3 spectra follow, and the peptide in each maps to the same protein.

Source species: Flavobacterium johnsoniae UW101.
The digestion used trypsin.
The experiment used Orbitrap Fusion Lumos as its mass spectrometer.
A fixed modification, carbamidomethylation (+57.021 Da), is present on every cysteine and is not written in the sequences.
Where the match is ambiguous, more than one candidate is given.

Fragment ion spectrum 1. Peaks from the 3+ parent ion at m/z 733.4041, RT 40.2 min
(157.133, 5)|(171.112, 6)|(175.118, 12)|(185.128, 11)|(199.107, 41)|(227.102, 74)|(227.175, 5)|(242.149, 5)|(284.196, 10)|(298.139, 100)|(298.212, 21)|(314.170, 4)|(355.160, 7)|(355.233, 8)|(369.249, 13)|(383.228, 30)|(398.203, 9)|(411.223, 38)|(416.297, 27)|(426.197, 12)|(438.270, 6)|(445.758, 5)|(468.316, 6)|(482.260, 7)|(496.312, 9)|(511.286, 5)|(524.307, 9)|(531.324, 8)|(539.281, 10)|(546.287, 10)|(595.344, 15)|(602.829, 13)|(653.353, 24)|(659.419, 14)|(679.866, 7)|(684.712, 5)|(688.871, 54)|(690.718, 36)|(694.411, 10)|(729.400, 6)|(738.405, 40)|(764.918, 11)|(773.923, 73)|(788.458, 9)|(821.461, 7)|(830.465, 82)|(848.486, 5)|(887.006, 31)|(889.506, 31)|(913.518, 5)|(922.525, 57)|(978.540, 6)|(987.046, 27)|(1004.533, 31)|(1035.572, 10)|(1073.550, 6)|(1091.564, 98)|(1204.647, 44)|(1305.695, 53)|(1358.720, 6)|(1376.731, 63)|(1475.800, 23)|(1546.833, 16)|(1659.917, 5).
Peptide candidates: {"GAPEAILAVATLSDTEKDKIR": "high, 99%"}
Ions assigned:
(157.133, 5) [internal AI-CO]|(171.112, 6) [internal AV]|(175.118, 12) [y1]|(185.128, 11) [internal AI]|(199.107, 41) [internal PE-CO]|(227.102, 74) [internal PE]|(227.175, 5) [internal IL]|(242.149, 5) [internal AVA]|(284.196, 10) [internal LAV]|(298.139, 100) [internal APE]|(298.212, 21) [internal AIL]|(314.170, 4) [internal EAI]|(355.160, 7) [b4]|(355.233, 8) [internal LAVA]|(369.249, 13) [internal AILA]|(383.228, 30) [unknown]|(398.203, 9) [a5]|(411.223, 38) [internal PEAI]|(416.297, 27) [y3]|(426.197, 12) [b5]|(438.270, 6) [unknown]|(445.758, 5) [unknown]|(468.316, 6) [unknown]|(482.260, 7) [unknown]|(496.312, 9) [unknown]|(511.286, 5) [a6]|(524.307, 9) [internal PEAIL]|(531.324, 8) [y4]|(539.281, 10) [b6]|(546.287, 10) [y9 2+]|(595.344, 15) [internal PEAILA]|(602.829, 13) [y10 2+]|(653.353, 24) [y11 2+]|(659.419, 14) [y5]|(679.866, 7) [y12-H2O 2+]|(684.712, 5) [unknown]|(688.871, 54) [y12 2+]|(690.718, 36) [y19 3+]|(694.411, 10) [unknown]|(729.400, 6) [y13-H2O 2+]|(738.405, 40) [y13 2+]|(764.918, 11) [y14-H2O 2+]|(773.923, 73) [y14 2+]|(788.458, 9) [y6]|(821.461, 7) [y15-H2O 2+]|(830.465, 82) [y15 2+]|(848.486, 5) [unknown]|(887.006, 31) [y16 2+]|(889.506, 31) [y7]|(913.518, 5) [y17-H2O 2+]|(922.525, 57) [y17 2+]|(978.540, 6) [y18-NH3 2+]|(987.046, 27) [y18 2+]|(1004.533, 31) [y8]|(1035.572, 10) [y19 2+]|(1073.550, 6) [y9-H2O]|(1091.564, 98) [y9]|(1204.647, 44) [y10]|(1305.695, 53) [y11]|(1358.720, 6) [y12-H2O]|(1376.731, 63) [y12]|(1475.800, 23) [y13]|(1546.833, 16) [y14]|(1659.917, 5) [y15].

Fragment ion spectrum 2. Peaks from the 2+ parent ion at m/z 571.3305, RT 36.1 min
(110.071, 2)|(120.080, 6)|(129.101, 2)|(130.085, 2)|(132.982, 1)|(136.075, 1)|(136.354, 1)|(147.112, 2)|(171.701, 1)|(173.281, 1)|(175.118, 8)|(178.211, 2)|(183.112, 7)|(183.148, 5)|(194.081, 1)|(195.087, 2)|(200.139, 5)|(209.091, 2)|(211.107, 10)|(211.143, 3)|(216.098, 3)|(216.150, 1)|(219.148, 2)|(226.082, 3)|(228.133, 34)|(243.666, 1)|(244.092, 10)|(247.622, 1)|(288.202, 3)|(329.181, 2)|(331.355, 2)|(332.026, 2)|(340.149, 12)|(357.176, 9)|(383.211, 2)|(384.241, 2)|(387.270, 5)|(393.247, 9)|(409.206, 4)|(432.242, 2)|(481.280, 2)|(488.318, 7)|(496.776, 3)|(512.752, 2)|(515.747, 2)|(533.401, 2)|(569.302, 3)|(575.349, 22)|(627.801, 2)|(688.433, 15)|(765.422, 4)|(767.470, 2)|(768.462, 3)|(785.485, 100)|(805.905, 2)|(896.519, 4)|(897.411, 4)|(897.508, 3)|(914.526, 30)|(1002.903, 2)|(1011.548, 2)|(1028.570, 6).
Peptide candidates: {"LNEPLSTVIR": "high, 99%"}
Ions assigned:
(110.071, 2) [unknown]|(120.080, 6) [unknown]|(129.101, 2) [unknown]|(130.085, 2) [unknown]|(132.982, 1) [unknown]|(136.075, 1) [unknown]|(136.354, 1) [unknown]|(147.112, 2) [unknown]|(171.701, 1) [unknown]|(173.281, 1) [unknown]|(175.118, 8) [y1]|(178.211, 2) [unknown]|(183.112, 7) [unknown]|(183.148, 5) [internal PL-CO]|(194.081, 1) [unknown]|(195.087, 2) [unknown]|(200.139, 5) [a2]|(209.091, 2) [unknown]|(211.107, 10) [b2-NH3]|(211.143, 3) [internal PL]|(216.098, 3) [internal NE-CO]|(216.150, 1) [unknown]|(219.148, 2) [unknown]|(226.082, 3) [internal NE-H2O]|(228.133, 34) [b2]|(243.666, 1) [unknown]|(244.092, 10) [internal NE]|(247.622, 1) [unknown]|(288.202, 3) [y2]|(329.181, 2) [a3]|(331.355, 2) [unknown]|(332.026, 2) [unknown]|(340.149, 12) [b3-NH3]|(357.176, 9) [b3]|(383.211, 2) [unknown]|(384.241, 2) [y7-H2O 2+]|(387.270, 5) [y3]|(393.247, 9) [y7 2+]|(409.206, 4) [unknown]|(432.242, 2) [unknown]|(481.280, 2) [unknown]|(488.318, 7) [y4]|(496.776, 3) [unknown]|(512.752, 2) [unknown]|(515.747, 2) [unknown]|(533.401, 2) [unknown]|(569.302, 3) [unknown]|(575.349, 22) [y5]|(627.801, 2) [unknown]|(688.433, 15) [y6]|(765.422, 4) [unknown]|(767.470, 2) [y7-H2O]|(768.462, 3) [y7-NH3]|(785.485, 100) [y7]|(805.905, 2) [unknown]|(896.519, 4) [y8-H2O]|(897.411, 4) [unknown]|(897.508, 3) [y8-NH3]|(914.526, 30) [y8]|(1002.903, 2) [unknown]|(1011.548, 2) [y9-NH3]|(1028.570, 6) [y9].

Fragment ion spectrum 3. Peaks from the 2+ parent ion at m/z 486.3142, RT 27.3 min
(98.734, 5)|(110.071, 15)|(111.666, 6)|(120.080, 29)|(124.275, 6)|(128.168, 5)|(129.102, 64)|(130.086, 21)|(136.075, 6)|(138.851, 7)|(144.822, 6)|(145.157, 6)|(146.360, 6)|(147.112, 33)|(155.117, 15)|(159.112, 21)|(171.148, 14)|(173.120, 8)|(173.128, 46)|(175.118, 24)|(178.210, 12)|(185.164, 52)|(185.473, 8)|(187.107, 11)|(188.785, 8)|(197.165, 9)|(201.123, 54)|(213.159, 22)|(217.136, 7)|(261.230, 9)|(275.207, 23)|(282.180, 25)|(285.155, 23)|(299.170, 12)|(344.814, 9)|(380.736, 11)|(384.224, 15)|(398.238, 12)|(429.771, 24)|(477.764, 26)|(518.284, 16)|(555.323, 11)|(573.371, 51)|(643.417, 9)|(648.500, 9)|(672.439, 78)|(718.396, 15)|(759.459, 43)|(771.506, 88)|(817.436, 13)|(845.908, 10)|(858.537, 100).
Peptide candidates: {"LSVVNALKK": "high, 99%"}
Ions assigned:
(98.734, 5) [unknown]|(110.071, 15) [unknown]|(111.666, 6) [unknown]|(120.080, 29) [unknown]|(124.275, 6) [unknown]|(128.168, 5) [unknown]|(129.102, 64) [y1-H2O]|(130.086, 21) [y1-NH3]|(136.075, 6) [unknown]|(138.851, 7) [unknown]|(144.822, 6) [unknown]|(145.157, 6) [unknown]|(146.360, 6) [unknown]|(147.112, 33) [y1]|(155.117, 15) [unknown]|(159.112, 21) [internal SV-CO]|(171.148, 14) [unknown]|(173.120, 8) [unknown]|(173.128, 46) [a2]|(175.118, 24) [unknown]|(178.210, 12) [unknown]|(185.164, 52) [unknown]|(185.473, 8) [unknown]|(187.107, 11) [internal SV]|(188.785, 8) [unknown]|(197.165, 9) [unknown]|(201.123, 54) [b2]|(213.159, 22) [unknown]|(217.136, 7) [unknown]|(261.230, 9) [unknown]|(275.207, 23) [y2]|(282.180, 25) [b3-H2O]|(285.155, 23) [internal VNA]|(299.170, 12) [internal NAL]|(344.814, 9) [unknown]|(380.736, 11) [unknown]|(384.224, 15) [internal VVNA]|(398.238, 12) [internal VNAL]|(429.771, 24) [y8 2+]|(477.764, 26) [unknown]|(518.284, 16) [unknown]|(555.323, 11) [unknown]|(573.371, 51) [y5]|(643.417, 9) [unknown]|(648.500, 9) [unknown]|(672.439, 78) [y6]|(718.396, 15) [unknown]|(759.459, 43) [unknown]|(771.506, 88) [y7]|(817.436, 13) [unknown]|(845.908, 10) [unknown]|(858.537, 100) [y8].

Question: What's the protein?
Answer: ATPase, P-type (Transporting), HAD superfamily, subfamily IC (Fjoh_4474, A5FBE4).

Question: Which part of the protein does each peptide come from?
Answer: LNEPLSTVIR (101-110), GAPEAILAVATLSDTEKDKIR (411-431), LSVVNALKK (555-563).

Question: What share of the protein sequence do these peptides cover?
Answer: Coverage by residue: 40 of 838 (5%).